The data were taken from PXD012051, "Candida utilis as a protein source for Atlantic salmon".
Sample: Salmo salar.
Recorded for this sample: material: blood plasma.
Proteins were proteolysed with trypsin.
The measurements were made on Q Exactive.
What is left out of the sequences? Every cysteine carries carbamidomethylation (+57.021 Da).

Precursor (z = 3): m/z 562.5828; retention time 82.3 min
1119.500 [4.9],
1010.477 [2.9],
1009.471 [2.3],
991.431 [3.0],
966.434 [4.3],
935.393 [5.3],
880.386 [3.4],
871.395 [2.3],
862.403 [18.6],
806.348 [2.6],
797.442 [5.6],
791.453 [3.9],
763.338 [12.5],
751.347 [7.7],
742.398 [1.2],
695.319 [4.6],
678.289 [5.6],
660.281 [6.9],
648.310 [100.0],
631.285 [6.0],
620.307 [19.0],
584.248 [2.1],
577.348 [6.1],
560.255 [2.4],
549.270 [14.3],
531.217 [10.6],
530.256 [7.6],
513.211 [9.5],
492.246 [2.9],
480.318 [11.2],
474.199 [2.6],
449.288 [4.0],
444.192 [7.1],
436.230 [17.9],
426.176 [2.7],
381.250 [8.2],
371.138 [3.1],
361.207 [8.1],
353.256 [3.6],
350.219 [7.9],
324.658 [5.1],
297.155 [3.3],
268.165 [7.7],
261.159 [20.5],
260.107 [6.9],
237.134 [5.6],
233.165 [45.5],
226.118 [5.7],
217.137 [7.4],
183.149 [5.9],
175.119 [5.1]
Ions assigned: 361.207 = y3+ +VDK | 492.246 = y4+ +M | 549.270 = y5+ +G | 620.307 = y6+ +A | 751.347 = y7+ +M | 880.386 = y8+ +E | 444.192 = b4+ | 531.217 = b5+ +S | 678.289 = b6+ +F | 806.348 = b7+ +Q | 935.393 = b8+ +E | 991.431 = y9-NH3+ | 426.176 = b4-H2O+ | 513.211 = b5-H2O+ | 660.281 = b6-H2O+ | 871.395 = b8-CH4SO+ | 260.107 = int(MAG) | 297.155 = int(PQA)
First choice: M(+15.99)PQASFQEMAGMVDK
Conf.: almost certain
PTMs: oxidation on M1 | Formula: C70H112N18O24S3 | Share of listed intensity explained: 26% | Bond coverage: 9 of 14 | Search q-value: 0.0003 | From protein: Albumin 2 (alb2, Q03156) | Location: 241-255 | Taxon: Salmo salar | Measured neutral mass: 1684.727 Da